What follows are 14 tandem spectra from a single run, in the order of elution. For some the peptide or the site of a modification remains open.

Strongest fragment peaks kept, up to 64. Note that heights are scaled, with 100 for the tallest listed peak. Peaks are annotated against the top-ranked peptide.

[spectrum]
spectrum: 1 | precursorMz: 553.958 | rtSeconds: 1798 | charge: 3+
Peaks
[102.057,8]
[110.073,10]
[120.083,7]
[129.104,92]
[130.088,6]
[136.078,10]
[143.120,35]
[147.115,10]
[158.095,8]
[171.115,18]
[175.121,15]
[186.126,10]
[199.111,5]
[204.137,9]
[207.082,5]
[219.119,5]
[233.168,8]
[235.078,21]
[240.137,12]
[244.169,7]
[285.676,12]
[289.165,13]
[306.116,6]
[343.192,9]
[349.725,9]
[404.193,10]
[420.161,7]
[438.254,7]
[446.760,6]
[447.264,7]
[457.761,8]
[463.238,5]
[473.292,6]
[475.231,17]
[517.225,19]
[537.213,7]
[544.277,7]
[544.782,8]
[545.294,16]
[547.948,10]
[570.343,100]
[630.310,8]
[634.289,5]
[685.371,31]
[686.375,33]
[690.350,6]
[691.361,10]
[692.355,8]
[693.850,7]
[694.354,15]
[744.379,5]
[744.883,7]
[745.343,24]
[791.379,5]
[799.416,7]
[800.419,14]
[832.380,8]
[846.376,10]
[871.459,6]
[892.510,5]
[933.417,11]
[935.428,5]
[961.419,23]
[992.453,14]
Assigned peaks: y1 +R = 175.121 | y4 +GQI = 473.292 | y5 +P = 570.343 | y5++ = 285.676 | y6++ +K = 349.725 | y8++ +SE = 457.761 | b5 = 517.225 | b6 +I = 630.310 | b7 +D = 745.343 | b8 +S = 832.380 | b9 +E = 961.419 | y1-NH3 = 158.095 | a9 = 933.417 | p-NH3+++ = 547.948 | immonium E = 102.057
Candidate: RMGGDIDSEKPGQIR picked at isotope +1 - secure
Elemental formula: C67H115N23O24S; Calculated mass: 1657.8206 Da; Backbone bonds with an ion: 8 of 14; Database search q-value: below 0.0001; Organism: Leuconostoc gelidum

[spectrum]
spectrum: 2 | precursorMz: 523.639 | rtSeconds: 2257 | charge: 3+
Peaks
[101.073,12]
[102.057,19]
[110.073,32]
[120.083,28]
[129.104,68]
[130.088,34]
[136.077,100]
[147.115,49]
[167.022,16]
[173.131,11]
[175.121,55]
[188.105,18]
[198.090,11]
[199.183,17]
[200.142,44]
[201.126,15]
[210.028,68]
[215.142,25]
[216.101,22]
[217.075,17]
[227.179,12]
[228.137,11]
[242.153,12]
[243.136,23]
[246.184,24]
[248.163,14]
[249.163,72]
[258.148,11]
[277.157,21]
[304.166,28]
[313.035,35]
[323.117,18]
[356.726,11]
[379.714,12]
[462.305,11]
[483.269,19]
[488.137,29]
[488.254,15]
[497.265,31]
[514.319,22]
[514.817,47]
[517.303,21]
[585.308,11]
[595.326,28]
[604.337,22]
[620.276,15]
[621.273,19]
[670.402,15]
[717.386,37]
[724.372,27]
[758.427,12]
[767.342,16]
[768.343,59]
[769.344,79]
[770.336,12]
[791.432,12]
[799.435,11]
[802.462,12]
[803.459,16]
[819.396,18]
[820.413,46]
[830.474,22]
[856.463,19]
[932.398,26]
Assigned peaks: y1 +K = 147.115 | y2 +T = 248.163 | y6++ = 356.726 | b6 = 670.402 | b7 +E = 799.435 | b8 +G = 856.463 | b9++ +H = 497.265 | b11++ +IT = 604.337 | y1-H2O = 129.104 | y1-NH3 = 130.088 | b11-H2O++ = 595.326 | p-H2O+++ = 517.303 | immonium E = 102.057 | immonium H = 110.073
Candidate: RLIGTEEGHITLTK picked at isotope +1 - probable
Elemental formula: C68H118N20O22; Calculated mass: 1566.8730 Da; Backbone bonds with an ion: 7 of 13; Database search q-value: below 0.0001; Organism: Leuconostoc gelidum

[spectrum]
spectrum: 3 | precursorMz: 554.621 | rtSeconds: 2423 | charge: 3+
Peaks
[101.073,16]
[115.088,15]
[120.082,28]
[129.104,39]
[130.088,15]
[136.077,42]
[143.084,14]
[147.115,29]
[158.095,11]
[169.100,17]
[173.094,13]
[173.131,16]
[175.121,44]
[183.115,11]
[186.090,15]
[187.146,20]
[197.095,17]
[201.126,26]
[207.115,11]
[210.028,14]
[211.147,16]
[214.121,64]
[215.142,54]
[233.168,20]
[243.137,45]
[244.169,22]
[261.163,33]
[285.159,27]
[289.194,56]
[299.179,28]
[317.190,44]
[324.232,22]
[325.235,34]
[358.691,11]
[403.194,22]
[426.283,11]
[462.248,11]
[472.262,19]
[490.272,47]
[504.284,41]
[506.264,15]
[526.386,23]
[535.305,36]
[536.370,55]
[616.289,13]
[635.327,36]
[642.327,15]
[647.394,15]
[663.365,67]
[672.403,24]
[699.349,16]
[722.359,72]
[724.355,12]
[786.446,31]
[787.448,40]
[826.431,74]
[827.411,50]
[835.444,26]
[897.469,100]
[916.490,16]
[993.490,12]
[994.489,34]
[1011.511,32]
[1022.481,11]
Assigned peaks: y1 +R = 175.121 | y4 +TLD = 504.284 | y5 +M = 635.327 | y6 +S = 722.359 | y7 +L = 835.444 | b5 = 642.327 | b6 +G = 699.349 | b7 +Q = 827.411 | y1-NH3 = 158.095 | immonium Q = 101.073
Candidate: LREQN[+0.9840]GQLSMTLDR - probable
Elemental formula: C67H116N22O25S; Calculated mass: 1660.8203 Da; Backbone bonds with an ion: 7 of 13; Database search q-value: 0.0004; Organism: Leuconostoc gelidum

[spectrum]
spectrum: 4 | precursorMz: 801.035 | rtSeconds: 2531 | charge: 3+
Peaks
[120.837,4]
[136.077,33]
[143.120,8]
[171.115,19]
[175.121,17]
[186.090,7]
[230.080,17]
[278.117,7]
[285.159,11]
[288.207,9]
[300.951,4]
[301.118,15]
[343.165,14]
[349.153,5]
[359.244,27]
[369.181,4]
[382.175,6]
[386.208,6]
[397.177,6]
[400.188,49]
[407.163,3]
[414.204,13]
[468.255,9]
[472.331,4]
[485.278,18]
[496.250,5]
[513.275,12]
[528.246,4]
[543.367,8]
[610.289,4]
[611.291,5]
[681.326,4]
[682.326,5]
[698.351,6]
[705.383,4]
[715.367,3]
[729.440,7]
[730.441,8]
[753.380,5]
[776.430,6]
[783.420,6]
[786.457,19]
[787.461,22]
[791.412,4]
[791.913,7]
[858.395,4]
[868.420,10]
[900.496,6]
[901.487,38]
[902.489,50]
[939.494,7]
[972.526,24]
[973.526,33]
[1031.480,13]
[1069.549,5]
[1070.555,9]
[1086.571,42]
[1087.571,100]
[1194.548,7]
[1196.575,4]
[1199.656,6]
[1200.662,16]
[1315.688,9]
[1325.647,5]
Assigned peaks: y6 = 753.380 | y7 +D = 868.420 | y8 +Y = 1031.480 | y9 +Y = 1194.548 | b7 = 858.395 | immonium Y = 136.077
Candidate: EKDEQEVYGQYYDYNESIK picked at isotope +1 - favoured

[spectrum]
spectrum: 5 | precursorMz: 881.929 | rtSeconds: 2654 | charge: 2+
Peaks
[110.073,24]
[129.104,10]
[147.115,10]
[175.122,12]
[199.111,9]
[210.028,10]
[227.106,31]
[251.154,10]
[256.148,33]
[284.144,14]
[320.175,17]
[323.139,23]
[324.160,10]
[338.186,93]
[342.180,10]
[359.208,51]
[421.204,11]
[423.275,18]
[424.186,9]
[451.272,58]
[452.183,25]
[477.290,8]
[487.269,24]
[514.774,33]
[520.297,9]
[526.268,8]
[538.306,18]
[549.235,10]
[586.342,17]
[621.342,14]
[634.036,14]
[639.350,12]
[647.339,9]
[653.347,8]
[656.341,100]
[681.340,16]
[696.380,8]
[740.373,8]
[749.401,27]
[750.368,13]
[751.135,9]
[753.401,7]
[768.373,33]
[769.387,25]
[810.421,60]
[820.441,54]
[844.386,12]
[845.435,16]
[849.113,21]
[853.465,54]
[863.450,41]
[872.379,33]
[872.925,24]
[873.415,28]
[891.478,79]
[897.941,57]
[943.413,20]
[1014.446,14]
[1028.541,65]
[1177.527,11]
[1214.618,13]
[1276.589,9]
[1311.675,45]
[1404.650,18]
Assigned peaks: y1 +R = 175.122 | y3 +PS = 359.208 | y4 +Q = 487.269 | y5 +V = 586.342 | y6 +Y = 749.401 | y7 +A = 820.441 | y8 +A = 891.478 | y9 +H = 1028.541 | y9++ = 514.774 | y10 +W = 1214.618 | y11 +P = 1311.675 | y11++ = 656.341 | y13++ +PE = 769.387 | b4 = 323.139 | b5 +E = 452.183 | b6 +P = 549.235 | b8 +WH = 872.379 | b9 +A = 943.413 | b10 +A = 1014.446 | b11 +Y = 1177.527 | b12 +V = 1276.589 | b13 +Q = 1404.650 | y3-NH3 = 342.180 | y11-H2O++ = 647.339 | a5 = 424.186 | a8 = 844.386 | p-H2O++ = 872.925 | p-NH3++ = 873.415 | internal PE-CO = 199.111 | internal PE = 227.106 | internal PW-CO = 256.148 | internal PW = 284.144 | internal PEP = 324.160 | internal PWH = 421.204 | immonium H = 110.073
Candidate: AN[-17.0265]GPEPWHAAYVQPSR - favoured

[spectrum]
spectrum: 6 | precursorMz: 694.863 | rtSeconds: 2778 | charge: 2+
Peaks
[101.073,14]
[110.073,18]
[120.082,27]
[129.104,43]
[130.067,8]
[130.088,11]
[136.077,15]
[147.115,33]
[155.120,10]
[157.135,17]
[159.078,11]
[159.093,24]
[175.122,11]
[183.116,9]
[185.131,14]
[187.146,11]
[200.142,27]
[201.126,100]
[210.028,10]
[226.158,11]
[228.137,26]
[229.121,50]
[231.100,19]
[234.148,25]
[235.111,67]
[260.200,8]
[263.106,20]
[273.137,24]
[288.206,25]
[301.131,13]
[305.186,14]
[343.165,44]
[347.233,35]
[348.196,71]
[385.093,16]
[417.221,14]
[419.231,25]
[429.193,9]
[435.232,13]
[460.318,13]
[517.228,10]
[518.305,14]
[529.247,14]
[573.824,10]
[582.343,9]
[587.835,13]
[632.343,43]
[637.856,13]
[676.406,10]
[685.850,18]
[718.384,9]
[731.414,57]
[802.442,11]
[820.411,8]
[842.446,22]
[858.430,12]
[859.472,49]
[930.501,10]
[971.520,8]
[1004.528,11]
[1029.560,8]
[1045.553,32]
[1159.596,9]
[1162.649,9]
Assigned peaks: y1 +K = 147.115 | y3 +GT = 305.186 | y4 +N = 419.231 | y5 +V = 518.305 | y6 +N = 632.343 | y7 +V = 731.414 | y8 +Q = 859.472 | y9 +W = 1045.553 | y10 +N = 1159.596 | b2 +EV = 229.121 | b3 +N = 343.165 | b4 +W = 529.247 | y1-H2O = 129.104 | y1-NH3 = 130.088 | y8-NH3 = 842.446 | a2 = 201.126 | p-NH3++ = 685.850 | internal NWQ = 429.193 | immonium Q = 101.073 | immonium W = 159.093
Candidate: EVNWQVNVNGTK picked at isotope +1 - secure
Elemental formula: C60H94N18O20; Calculated mass: 1386.6892 Da; Backbone bonds with an ion: 9 of 11; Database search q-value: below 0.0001

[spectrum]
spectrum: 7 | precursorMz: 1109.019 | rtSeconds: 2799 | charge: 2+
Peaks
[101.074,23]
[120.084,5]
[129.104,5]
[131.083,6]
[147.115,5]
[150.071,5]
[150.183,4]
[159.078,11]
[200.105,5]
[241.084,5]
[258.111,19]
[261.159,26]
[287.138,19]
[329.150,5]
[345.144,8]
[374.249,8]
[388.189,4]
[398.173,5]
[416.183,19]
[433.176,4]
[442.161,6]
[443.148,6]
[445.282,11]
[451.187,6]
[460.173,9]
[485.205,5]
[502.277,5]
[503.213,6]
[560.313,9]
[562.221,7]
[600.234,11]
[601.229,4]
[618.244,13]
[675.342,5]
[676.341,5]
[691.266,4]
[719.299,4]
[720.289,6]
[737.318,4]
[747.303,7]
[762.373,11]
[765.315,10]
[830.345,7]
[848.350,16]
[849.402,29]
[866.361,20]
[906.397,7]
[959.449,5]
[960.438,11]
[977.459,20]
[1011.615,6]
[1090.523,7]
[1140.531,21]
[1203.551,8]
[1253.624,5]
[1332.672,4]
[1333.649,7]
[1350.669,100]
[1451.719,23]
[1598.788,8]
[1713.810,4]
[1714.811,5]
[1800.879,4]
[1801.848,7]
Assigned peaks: y1 +K = 147.115 | y2 +N = 261.159 | y3 +I = 374.249 | y4 +A = 445.282 | y5 +D = 560.313 | y6 +D = 675.342 | y7 +S = 762.373 | y8 +S = 849.402 | y9 +Q = 977.459 | y10 +Y = 1140.531 | y11 +L = 1253.624 | y12 +P = 1350.669 | y13 +T = 1451.719 | y14 +F = 1598.788 | y15 +D = 1713.810 | b2 +SA = 159.078 | b3 +Q = 287.138 | b4 +E = 416.183 | b5 +S = 503.213 | b6 +D = 618.244 | b7 +F = 765.315 | b8 +T = 866.361 | y1-H2O = 129.104 | y9-H2O = 959.449 | y9-NH3 = 960.438 | y12-NH3 = 1333.649 | b4-H2O = 398.173 | b5-H2O = 485.205 | b6-H2O = 600.234 | b7-H2O = 747.303 | b8-H2O = 848.350 | a2 = 131.083 | a4 = 388.189 | a7 = 737.318 | internal AQ = 200.105 | internal QE = 258.111 | internal AQE = 329.150 | internal QES = 345.144 | internal SDFT = 451.187 | internal QESD = 460.173 | internal PLYQSS = 676.341 | immonium F = 120.084 | y15 M+1 = 1714.811
Candidate: SAQESDFTPLYQSSDDAINK picked at isotope +1 - secure
Elemental formula: C94H142N24O38; Calculated mass: 2214.9917 Da; Backbone bonds with an ion: 18 of 19; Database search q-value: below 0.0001; Organism: Leuconostoc gelidum

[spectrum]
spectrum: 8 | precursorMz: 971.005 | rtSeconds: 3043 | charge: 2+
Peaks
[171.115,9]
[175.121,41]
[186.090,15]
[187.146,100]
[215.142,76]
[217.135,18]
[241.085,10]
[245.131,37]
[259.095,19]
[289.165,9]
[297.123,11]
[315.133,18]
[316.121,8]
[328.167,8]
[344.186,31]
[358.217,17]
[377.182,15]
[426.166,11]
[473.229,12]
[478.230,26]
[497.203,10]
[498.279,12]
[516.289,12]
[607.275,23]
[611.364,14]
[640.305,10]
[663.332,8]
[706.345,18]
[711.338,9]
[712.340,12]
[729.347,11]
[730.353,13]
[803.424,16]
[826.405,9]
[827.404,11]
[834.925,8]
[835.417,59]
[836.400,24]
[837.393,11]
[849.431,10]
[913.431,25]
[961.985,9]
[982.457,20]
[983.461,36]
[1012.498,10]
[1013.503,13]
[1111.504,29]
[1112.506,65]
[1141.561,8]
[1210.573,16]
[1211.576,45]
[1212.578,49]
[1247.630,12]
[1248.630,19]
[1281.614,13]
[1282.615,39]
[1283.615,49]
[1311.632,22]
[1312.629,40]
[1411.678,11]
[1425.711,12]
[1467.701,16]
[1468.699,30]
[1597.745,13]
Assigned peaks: y1 +R = 175.121 | y2 +N = 289.165 | y5 +NM[+15.9949]L = 663.332 | y7 +SY = 913.431 | y8 +V = 1012.498 | y11 +GNQ = 1311.632 | y14++ +PFI = 834.925 | b2 +LG = 171.115 | b5 +TPF = 516.289 | y7-CH4SO = 849.431 | y11-CH4SO = 1247.630 | y14-NH3++ = 826.405 | b5-H2O = 498.279 | b6-H2O = 611.364 | p-NH3++ = 961.985 | y8 M+1 = 1013.503 | y11-CH4SO M+1 = 1248.630 | y11 M+1 = 1312.629
Candidate: LGTPFIGNQVSYNM[+15.9949]LNR picked at isotope +1 - outside chance / LGTPFIGNQ[+0.9840]VSYNM[+15.9949]LNR - outside chance / LGTPFIGN[+0.9840]QVSYNM[+15.9949]LNR - outside chance

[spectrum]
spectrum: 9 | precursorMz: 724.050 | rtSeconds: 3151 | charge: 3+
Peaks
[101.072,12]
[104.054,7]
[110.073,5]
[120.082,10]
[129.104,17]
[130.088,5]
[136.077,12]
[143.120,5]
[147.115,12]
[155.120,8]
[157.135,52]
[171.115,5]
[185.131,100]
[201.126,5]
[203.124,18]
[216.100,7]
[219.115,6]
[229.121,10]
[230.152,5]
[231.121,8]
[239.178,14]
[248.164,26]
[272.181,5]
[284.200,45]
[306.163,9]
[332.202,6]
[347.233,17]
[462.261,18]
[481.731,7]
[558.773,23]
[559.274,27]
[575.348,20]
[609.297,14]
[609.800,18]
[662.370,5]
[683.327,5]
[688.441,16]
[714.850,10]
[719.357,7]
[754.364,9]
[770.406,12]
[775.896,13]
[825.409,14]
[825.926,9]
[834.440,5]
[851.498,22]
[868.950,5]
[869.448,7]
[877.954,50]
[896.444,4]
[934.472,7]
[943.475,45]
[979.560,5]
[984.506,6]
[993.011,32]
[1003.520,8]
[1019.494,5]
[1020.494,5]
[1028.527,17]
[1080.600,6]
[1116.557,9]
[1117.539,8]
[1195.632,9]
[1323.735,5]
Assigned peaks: y1 +K = 147.115 | y2 +T = 248.164 | y3 +V = 347.233 | y4 +D = 462.261 | y5 +L = 575.348 | y7 +YL = 851.498 | y8 +Q = 979.560 | y9 +T = 1080.600 | y10 +D = 1195.632 | y11 +K = 1323.735 | y11++ = 662.370 | y13++ +SE = 770.406 | y14++ +Q = 834.440 | y15++ +S = 877.954 | y16++ +M = 943.475 | y17++ +V = 993.011 | y18++ +A = 1028.527 | b2 +LA = 185.131 | b3 +V = 284.200 | y1-H2O = 129.104 | y1-NH3 = 130.088 | y2-H2O = 230.152 | y14-NH3++ = 825.926 | y15-H2O++ = 868.950 | y15-NH3++ = 869.448 | y16-H2O++ = 934.472 | y17-NH3++ = 984.506 | a2 = 157.135 | internal AV-CO = 143.120 | internal AV = 171.115 | internal VT = 201.126 | internal VM-CO = 203.124 | internal SQ = 216.100 | internal LD = 229.121 | internal VM = 231.121 | immonium Q = 101.072 | immonium M = 104.054 | immonium Y = 136.077
Candidate: LAVMSQSEKDTQYLLDVTK picked at isotope +1 - secure
Elemental formula: C94H157N23O33S; Calculated mass: 2168.1035 Da; Backbone bonds with an ion: 16 of 18; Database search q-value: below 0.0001; Organism: Leuconostoc gelidum

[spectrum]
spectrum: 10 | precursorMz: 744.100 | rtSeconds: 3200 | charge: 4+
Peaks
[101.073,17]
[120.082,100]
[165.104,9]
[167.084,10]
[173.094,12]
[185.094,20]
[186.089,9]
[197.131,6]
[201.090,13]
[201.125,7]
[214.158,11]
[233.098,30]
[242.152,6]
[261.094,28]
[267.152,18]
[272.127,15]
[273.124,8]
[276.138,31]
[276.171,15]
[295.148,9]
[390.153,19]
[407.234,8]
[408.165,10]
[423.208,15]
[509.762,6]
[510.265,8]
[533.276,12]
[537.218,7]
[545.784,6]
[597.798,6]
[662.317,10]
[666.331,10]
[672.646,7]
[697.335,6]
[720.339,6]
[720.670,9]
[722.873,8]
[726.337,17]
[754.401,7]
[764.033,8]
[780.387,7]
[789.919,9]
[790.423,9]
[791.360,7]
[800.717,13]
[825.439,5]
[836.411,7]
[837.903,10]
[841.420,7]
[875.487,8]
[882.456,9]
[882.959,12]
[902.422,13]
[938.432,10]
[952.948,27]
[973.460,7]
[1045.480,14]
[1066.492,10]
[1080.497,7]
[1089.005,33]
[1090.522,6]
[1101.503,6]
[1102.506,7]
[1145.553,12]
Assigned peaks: y2 +TR = 276.171 | y5 +GAE = 533.276 | y6 +E = 662.317 | y7 +E = 791.360 | y8 +F = 938.432 | y9 +Q = 1066.492 | y10++ +K = 597.798 | y11++ +H = 666.331 | y12++ +L = 722.873 | y13++ +D = 780.387 | y14++ +D = 837.903 | y15++ +E = 902.422 | y16++ +T = 952.948 | y18++ +GQ = 1045.480 | y18+++ = 697.335 | y19++ +S = 1089.005 | y19+++ = 726.337 | y20++ +I = 1145.553 | y20+++ = 764.033 | b2 +EM = 261.094 | b3 +F = 408.165 | y19-NH3++ = 1080.497 | b3-H2O = 390.153 | b4-H2O = 537.218 | a2 = 233.098 | internal AE-CO = 173.094 | internal GQ = 186.089 | internal AE = 201.090 | internal IS = 201.125 | internal QI-CO = 214.158 | internal QI = 242.152 | internal FF-CO = 267.152 | internal SGQ = 273.124 | internal FQ = 276.138 | internal FF = 295.148 | internal FFQ = 423.208 | immonium Q = 101.073 | immonium F = 120.082
Candidate: EMFFQISGQTEDDLHKQFEEGAETR picked at isotope +1 - secure
Elemental formula: C128H190N34O46S; Calculated mass: 2971.3294 Da; Backbone bonds with an ion: 18 of 24; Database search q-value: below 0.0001

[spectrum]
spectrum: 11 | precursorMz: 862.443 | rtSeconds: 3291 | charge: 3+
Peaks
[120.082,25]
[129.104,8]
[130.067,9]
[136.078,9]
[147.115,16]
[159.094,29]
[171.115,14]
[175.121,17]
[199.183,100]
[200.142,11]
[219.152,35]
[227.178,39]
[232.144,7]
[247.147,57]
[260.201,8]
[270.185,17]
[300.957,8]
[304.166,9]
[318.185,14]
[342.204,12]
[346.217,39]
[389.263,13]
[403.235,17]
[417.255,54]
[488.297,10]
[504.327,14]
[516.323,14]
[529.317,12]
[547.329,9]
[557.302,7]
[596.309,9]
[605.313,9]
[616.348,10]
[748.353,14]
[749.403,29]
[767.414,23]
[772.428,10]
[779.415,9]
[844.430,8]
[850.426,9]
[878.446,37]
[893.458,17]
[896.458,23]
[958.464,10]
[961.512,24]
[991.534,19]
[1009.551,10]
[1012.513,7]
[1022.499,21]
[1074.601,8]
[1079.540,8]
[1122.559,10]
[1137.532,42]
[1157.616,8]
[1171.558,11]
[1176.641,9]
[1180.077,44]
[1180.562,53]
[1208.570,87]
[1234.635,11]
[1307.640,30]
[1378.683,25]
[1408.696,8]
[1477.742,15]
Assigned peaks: none
Candidate: not identified

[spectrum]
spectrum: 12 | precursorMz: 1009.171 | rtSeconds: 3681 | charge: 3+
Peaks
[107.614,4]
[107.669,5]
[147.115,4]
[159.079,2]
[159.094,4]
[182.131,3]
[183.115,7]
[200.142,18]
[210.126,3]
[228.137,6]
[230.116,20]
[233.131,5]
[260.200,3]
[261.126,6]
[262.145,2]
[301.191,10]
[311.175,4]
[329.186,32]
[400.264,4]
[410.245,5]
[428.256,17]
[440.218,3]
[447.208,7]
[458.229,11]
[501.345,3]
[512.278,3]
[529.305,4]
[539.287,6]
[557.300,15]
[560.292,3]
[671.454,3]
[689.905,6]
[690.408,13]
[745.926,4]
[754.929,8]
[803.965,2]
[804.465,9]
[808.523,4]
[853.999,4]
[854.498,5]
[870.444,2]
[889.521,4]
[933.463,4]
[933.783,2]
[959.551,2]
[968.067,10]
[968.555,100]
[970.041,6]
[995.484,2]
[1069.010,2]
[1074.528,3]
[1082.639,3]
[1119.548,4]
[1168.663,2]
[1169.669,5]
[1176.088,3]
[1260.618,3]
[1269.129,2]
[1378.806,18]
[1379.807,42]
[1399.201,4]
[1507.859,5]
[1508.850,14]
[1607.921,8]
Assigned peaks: y1 +K = 147.115 | y2 +D = 262.145 | y8 = 870.444 | y10 +GF = 1074.528 | y11 +W = 1260.618 | y18++ = 995.484 | y19++ +F = 1069.010 | y20++ +T = 1119.548 | y21++ +L = 1176.088 | y22++ +W = 1269.129 | y24++ +PY = 1399.201 | b2 +QV = 228.137 | y4-H2O = 428.256 | b2-H2O = 210.126 | a2 = 200.142 | immonium W = 159.094
Candidate: QVPYWLTFNEINTGTWGFHETGAIDK picked at isotope +1 - probable
Elemental formula: C141H198N34O41; Calculated mass: 3023.4454 Da; Backbone bonds with an ion: 11 of 25; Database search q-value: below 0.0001

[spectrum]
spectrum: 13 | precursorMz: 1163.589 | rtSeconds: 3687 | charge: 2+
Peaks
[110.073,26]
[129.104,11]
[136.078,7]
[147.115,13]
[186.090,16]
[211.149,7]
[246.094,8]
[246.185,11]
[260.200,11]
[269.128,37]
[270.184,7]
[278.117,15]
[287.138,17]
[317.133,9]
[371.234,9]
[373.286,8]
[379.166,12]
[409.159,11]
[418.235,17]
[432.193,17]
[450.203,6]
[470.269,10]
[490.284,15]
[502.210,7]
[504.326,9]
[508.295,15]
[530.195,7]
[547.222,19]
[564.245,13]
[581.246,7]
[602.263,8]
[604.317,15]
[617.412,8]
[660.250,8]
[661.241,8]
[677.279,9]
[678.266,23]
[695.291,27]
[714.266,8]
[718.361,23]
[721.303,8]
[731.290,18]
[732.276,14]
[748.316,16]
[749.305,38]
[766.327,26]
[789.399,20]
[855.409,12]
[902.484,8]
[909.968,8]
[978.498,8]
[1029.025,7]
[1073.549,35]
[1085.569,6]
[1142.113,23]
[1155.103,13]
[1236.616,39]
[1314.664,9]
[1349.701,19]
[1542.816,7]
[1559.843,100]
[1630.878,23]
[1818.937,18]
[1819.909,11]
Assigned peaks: y1 +K = 147.115 | y2 +V = 246.185 | y4 +GD = 418.235 | y5 +W = 604.317 | y6 +N = 718.361 | y7 +A = 789.399 | y8 +L = 902.484 | y10 +GN = 1073.549 | y11 +Y = 1236.616 | y12 +I = 1349.701 | y14 +PI = 1559.843 | y15 +A = 1630.878 | b2 +NA = 186.090 | b3 +T = 287.138 | b4 +Y = 450.203 | b5 +N = 564.245 | b6 +M = 695.291 | b7 +A = 766.327 | y1-H2O = 129.104 | y14-NH3 = 1542.816 | b3-H2O = 269.128 | b4-H2O = 432.193 | b5-NH3 = 547.222 | b6-H2O = 677.279 | b6-NH3 = 678.266 | b7-H2O = 748.316 | b7-NH3 = 749.305 | internal PI = 211.149 | internal NM = 246.094 | internal YN = 278.117 | internal NMA = 317.133 | internal TYN = 379.166 | internal YNM = 409.159 | immonium Y = 136.078
Candidate: NATYNMAPIIYGNLANWGDVK picked at isotope +1 - secure
Elemental formula: C105H157N27O31S; Calculated mass: 2324.1260 Da; Backbone bonds with an ion: 16 of 20; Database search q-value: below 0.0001; Organism: Leuconostoc gelidum

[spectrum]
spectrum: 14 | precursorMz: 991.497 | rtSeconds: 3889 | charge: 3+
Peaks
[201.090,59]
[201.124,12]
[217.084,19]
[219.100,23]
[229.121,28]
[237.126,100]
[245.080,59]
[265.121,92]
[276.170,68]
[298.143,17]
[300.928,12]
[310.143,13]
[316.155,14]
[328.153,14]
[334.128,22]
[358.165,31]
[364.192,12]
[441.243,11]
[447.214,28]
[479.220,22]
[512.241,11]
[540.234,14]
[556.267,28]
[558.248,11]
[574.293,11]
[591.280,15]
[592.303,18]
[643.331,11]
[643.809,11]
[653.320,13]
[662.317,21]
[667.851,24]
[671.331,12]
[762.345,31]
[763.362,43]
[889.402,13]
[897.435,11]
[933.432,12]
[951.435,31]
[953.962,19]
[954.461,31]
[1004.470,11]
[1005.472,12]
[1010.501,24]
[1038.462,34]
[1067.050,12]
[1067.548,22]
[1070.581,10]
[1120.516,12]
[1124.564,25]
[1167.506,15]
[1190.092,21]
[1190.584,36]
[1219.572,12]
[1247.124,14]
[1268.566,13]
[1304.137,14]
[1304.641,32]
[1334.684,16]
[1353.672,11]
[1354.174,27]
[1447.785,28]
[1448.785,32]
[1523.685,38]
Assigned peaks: y2 +TR = 276.170 | y5 +AED = 591.280 | y6 +A = 662.317 | y7 +T = 763.362 | y10 +AGM[+15.9949] = 1038.462 | y11 +E = 1167.506 | y12 +T = 1268.566 | y15 +PSA = 1523.685 | y15++ = 762.345 | y18++ +NRI = 953.962 | y19++ +L = 1010.501 | y20++ +L = 1067.050 | y21++ +D = 1124.564 | y22++ +M = 1190.092 | y24++ +DL = 1304.137 | y25++ +V = 1353.672 | b2 +TY = 265.121 | b3 +V = 364.192 | b4 +D = 479.220 | b5 +L = 592.303 | b11 = 1334.684 | b11++ = 667.851 | b12 +I = 1447.785 | b22++ = 1190.584 | b5-H2O = 574.293 | a2 = 237.126 | internal EA = 201.090 | internal DL-CO = 201.124 | internal DT = 217.084 | internal DL = 229.121 | internal ED = 245.080 | y18++ M+1 = 954.461 | y20++ M+1 = 1067.548 | y24++ M+1 = 1304.641 | y25++ M+1 = 1354.174 | b12 M+1 = 1448.785
Candidate: TYVDLMDLLNRIPSATEAGM[+15.9949]TAAEDTR picked at isotope +2 - secure
Elemental formula: C124H204N34O46S2; Calculated mass: 2969.4110 Da; Backbone bonds with an ion: 17 of 26; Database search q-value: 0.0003

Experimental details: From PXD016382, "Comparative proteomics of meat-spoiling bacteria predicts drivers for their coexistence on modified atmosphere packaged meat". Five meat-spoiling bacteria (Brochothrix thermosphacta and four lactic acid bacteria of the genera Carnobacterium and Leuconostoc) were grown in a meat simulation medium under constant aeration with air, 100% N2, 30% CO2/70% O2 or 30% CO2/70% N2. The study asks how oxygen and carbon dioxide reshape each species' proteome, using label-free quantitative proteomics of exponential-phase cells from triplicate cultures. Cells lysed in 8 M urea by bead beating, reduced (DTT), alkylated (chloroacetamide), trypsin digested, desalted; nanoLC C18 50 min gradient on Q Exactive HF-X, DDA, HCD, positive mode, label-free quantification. Experimental condition: material: bacterial cells; medium: meat simulation medium; time: exponential growth phase. enzyme=trypsin. Instrument: Q Exactive HF-X, HCD.